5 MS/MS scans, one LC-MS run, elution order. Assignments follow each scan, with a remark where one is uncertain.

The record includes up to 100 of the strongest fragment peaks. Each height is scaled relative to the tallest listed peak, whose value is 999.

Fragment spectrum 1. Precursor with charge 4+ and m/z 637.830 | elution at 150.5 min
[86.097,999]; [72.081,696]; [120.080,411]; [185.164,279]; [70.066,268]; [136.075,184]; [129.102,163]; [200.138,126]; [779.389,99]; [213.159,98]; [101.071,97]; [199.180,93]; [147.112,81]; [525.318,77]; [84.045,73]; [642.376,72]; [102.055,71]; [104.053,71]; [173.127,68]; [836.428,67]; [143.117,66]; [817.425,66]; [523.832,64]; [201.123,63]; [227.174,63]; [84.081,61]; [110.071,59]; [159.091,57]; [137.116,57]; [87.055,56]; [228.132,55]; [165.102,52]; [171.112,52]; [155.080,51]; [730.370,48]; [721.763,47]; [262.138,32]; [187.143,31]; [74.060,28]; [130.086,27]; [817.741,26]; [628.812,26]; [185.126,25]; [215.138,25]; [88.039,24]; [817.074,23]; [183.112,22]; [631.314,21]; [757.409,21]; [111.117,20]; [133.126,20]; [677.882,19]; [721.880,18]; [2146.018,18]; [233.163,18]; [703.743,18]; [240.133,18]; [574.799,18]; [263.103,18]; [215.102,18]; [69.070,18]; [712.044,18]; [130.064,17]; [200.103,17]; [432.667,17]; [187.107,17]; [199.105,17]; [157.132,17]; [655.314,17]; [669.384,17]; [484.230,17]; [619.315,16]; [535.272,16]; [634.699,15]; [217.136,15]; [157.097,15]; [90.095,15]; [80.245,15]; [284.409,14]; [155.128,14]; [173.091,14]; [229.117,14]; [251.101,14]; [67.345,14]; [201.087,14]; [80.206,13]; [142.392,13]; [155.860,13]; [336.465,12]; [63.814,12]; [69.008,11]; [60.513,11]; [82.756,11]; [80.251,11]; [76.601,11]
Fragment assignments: 147.112 [y1 +K]; 74.060 [y1(2+)]; 262.138 [y2 +D]; 642.376 [y6]; 757.409 [y7 +D]; 836.428 [y15(2+)]; 779.389 [y20(3+)]; 817.074 [y21(3+) +L]; 213.159 [b2 +VL]; 730.370 [b6]; 129.102 [y1-18]; 130.086 [y1-17]; 185.164 [a2]; 143.117 [internal AV-28]; 155.080 [internal PG]; 157.132 [internal LA-28]; 171.112 [internal AV]; 185.126 [internal LA]; 187.107 [internal VD-28]; 215.102 [internal VD]; 70.066 [immonium P]; 72.081 [immonium V]; 84.045 [immonium E-18]; 84.081 [immonium K-17]; 86.097 [immonium L/I]; 88.039 [immonium D]; 101.071 [immonium Q]; 102.055 [immonium E]; 104.053 [immonium M]; 120.080 [immonium F]
Top candidate: VLMEKEFPGFLEN[Deamidated]QKDPLAVDK (55%); else VLMEKEFPGFLENQ[Deamidated]KDPLAVDK (35%)
These differ only in where the modification sits.
Protein's organism: Homo sapiens

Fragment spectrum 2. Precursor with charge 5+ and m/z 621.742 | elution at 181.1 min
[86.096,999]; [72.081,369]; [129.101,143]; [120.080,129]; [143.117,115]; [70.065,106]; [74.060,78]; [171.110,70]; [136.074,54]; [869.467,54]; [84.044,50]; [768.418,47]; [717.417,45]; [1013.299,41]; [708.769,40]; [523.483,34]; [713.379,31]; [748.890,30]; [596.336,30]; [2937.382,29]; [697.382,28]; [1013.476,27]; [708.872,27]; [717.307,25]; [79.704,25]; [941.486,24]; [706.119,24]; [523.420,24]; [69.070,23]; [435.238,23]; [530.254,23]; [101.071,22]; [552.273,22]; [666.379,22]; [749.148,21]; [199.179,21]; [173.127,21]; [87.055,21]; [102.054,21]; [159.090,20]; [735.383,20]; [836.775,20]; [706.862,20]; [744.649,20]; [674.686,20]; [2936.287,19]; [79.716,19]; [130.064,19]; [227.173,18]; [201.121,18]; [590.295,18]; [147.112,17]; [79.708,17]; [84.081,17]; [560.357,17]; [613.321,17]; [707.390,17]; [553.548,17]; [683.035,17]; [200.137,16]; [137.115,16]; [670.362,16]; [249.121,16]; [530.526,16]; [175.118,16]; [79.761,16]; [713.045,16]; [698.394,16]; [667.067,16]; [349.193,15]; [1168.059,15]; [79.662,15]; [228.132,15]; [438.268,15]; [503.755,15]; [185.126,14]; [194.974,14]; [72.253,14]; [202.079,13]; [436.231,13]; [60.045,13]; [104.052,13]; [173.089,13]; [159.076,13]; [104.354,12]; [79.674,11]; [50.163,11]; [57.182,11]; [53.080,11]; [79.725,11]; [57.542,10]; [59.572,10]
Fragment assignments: 147.112 [y1 +K]; 74.060 [y1(2+)]; 438.268 [y3 +YK]; 596.336 [y5 +SA]; 697.382 [y6 +T]; 349.193 [y6(2+)]; 768.418 [y7 +A]; 869.467 [y8 +T]; 435.238 [y8(2+)]; 171.110 [b2 +LG]; 713.045 [b19(3+)]; 129.101 [y1-18]; 143.117 [a2]; 159.076 [internal SA]; 173.127 [internal SL-28]; 185.126 [internal IA]; 200.137 [internal AK]; 201.121 [internal SL]; 202.079 [internal NS]; 228.132 [internal IN]; 60.045 [immonium S]; 72.081 [immonium V]; 84.044 [immonium E-18]; 84.081 [immonium K-17]; 86.096 [immonium L/I]; 87.055 [immonium N]; 101.071 [immonium Q]; 102.054 [immonium E]; 136.074 [immonium Y]; 159.090 [immonium W]; 713.379 [b19(3+) 13C]
Top candidate: LGINSLQELKQNIAKGWQDVTATSAYKK (90%)
Modified residues: none; Chemical formula: C138H226N38O43; Share of listed intensity explained: 63%; Cleavages seen: 8 of 27; Protein's organism: Homo sapiens

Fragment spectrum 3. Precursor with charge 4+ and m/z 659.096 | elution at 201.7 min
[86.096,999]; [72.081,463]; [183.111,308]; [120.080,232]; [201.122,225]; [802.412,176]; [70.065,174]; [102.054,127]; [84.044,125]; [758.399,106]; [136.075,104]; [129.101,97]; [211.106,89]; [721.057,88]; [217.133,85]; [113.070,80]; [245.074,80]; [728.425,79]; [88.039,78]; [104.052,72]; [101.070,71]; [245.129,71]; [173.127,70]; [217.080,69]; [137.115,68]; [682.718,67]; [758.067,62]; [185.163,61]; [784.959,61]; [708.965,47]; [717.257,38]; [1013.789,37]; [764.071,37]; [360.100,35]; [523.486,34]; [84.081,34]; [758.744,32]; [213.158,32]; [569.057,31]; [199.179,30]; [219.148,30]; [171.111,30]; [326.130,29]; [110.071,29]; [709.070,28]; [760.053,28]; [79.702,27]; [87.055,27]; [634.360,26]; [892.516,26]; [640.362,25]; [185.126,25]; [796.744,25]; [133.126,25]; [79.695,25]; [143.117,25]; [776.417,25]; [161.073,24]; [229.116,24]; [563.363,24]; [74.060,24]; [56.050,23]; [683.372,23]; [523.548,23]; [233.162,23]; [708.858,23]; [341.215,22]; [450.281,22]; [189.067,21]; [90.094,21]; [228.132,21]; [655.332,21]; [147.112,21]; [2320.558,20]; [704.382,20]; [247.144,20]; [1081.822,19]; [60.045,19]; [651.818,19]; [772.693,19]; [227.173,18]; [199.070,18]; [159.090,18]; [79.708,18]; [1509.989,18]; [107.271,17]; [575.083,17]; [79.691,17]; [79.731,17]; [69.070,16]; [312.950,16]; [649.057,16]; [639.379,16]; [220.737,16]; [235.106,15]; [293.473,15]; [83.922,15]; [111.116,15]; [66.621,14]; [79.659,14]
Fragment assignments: 147.112 [y1 +K]; 74.060 [y1(2+)]; 450.281 [y3 +FR]; 563.363 [y4 +I]; 728.425 [y11(2+)]; 784.959 [y12(2+) +L]; 892.516 [y14(2+) +SK]; 682.718 [y16(3+) +FD]; 721.057 [y17(3+) +D]; 764.071 [y18(3+) +E]; 802.412 [y19(3+) +D]; 229.116 [b2 +EV]; 129.101 [y1-18]; 217.133 [y3-17(2+)]; 211.106 [b2-18]; 326.130 [b3-18]; 717.257 [b6-18]; 102.054 [a1]; 201.122 [a2]; 199.179 [internal LL-28]; 217.080 [internal DE-28]; 227.173 [internal LL]; 235.106 [internal SF]; 245.074 [internal DE]; 360.100 [internal DED]; 60.045 [immonium S]; 72.081 [immonium V]; 84.044 [immonium E-18]; 84.081 [immonium K-17]; 86.096 [immonium L/I]; 88.039 [immonium D]; 120.080 [immonium F]
Top candidate: EVDEDFDSKLSFREFLLIFRK (99%)
Modified residues: none; Chemical formula: C122H185N29O36; Share of listed intensity explained: 58%; Cleavages seen: 10 of 20; Protein's organism: Homo sapiens

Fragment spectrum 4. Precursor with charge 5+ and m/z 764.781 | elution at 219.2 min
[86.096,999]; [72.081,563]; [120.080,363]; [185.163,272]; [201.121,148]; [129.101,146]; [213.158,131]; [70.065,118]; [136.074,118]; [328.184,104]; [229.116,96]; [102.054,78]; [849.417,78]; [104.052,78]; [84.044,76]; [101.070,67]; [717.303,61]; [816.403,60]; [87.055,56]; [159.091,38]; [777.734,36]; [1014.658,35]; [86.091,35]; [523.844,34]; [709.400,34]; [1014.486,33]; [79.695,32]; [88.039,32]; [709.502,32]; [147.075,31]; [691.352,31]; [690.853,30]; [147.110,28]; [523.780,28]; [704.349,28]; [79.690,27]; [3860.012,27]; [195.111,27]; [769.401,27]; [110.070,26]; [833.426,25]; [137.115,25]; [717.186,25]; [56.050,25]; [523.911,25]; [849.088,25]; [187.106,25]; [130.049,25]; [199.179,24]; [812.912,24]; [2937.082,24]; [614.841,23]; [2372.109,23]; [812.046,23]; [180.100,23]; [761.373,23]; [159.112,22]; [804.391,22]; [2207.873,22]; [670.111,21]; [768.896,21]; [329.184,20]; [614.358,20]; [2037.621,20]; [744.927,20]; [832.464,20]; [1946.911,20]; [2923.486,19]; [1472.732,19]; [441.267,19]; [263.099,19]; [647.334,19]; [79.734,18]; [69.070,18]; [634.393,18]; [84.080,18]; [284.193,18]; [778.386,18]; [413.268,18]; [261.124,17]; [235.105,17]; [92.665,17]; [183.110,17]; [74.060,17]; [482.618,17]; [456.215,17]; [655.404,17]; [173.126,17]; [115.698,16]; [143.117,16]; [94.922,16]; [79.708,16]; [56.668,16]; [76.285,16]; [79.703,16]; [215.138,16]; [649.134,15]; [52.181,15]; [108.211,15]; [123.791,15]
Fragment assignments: 147.110 [y1 +K]; 74.060 [y1(2+)]; 647.334 [y5]; 704.349 [y6 +G]; 832.464 [y7 +K]; 690.853 [y12(2+)]; 768.896 [y14(2+) +GV]; 833.426 [y15(2+) +E]; 213.158 [b2 +VI]; 328.184 [b3 +D]; 441.267 [b4 +I]; 129.101 [y1-18]; 185.163 [a2]; 761.373 [precursor-17(5+)]; 159.112 [internal VS-28]; 187.106 [internal VS]; 201.121 [internal ID-28]; 229.116 [internal ID]; 235.105 [internal FS]; 263.099 [internal FD]; 72.081 [immonium V]; 84.044 [immonium E-18]; 84.080 [immonium K-17]; 86.096 [immonium L/I]; 87.055 [immonium N]; 88.039 [immonium D]; 101.070 [immonium Q]; 102.054 [immonium E]; 120.080 [immonium F]; 691.352 [y12(2+) 13C]; 769.401 [y14(2+) 13C]
Top candidate: VIDIFDTDGNGEVDFKEFIEGVSQFSVKGDKEQK (90%)
Modified residues: none; Chemical formula: C170H259N41O59; Share of listed intensity explained: 65%; Cleavages seen: 10 of 33; Protein's organism: Homo sapiens

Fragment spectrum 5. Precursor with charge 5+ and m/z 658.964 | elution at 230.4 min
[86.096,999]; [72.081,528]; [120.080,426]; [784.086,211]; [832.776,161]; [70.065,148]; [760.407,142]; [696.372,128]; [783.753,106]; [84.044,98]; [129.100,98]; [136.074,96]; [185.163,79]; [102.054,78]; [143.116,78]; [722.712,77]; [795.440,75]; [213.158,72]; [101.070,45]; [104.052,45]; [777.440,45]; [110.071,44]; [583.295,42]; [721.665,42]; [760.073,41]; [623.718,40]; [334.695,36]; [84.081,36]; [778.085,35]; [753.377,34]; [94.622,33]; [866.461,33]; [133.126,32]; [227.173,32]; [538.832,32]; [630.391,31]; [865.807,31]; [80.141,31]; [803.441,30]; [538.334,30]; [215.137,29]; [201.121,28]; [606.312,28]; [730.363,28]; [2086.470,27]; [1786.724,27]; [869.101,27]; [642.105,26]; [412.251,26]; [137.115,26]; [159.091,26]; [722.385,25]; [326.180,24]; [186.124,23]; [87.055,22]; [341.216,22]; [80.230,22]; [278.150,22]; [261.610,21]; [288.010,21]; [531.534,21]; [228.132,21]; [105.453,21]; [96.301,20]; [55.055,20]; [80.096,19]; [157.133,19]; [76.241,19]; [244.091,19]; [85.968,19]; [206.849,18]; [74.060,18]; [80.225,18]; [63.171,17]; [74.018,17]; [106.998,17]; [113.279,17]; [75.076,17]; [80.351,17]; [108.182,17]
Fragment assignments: 630.391 [y5]; 538.334 [y9(2+)]; 722.385 [y18(3+)]; 760.073 [y19(3+) +I]; 783.753 [y20(3+) +A]; 832.776 [y21(3+) +F]; 865.807 [y22(3+) +V]; 583.295 [b6]; 696.372 [b7 +L]; 795.440 [b8 +V]; 777.440 [b8-18]; 101.070 [a2]; 185.163 [internal LV-28]; 186.124 [internal GK]; 213.158 [internal LV]; 227.173 [internal LL]; 228.132 [internal IN]; 244.091 [internal NE]; 72.081 [immonium V]; 74.060 [immonium T]; 84.044 [immonium E-18]; 84.081 [immonium K-17]; 86.096 [immonium L/I]; 87.055 [immonium N]; 102.054 [immonium E]; 110.071 [immonium H]; 120.080 [immonium F]; 538.832 [y9(2+) 13C]; 784.086 [y20(3+) 13C]
Top candidate: AGHGFLLVFAINDRQSFNEVGKLFTQILR (90%)
Modified residues: none; Chemical formula: C152H236N42O40; Share of listed intensity explained: 66%; Cleavages seen: 8 of 28; Protein's organism: Homo sapiens

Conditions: Sample origin: Homo sapiens. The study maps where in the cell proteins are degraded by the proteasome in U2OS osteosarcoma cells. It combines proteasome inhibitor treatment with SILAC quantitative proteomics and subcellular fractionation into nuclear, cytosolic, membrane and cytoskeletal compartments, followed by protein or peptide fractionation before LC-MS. Conditions of this sample: strain: U2OS; material: cells; method: SILAC labelling, Q Exactive. The proteins underwent trypsin digestion. These are HCD spectra.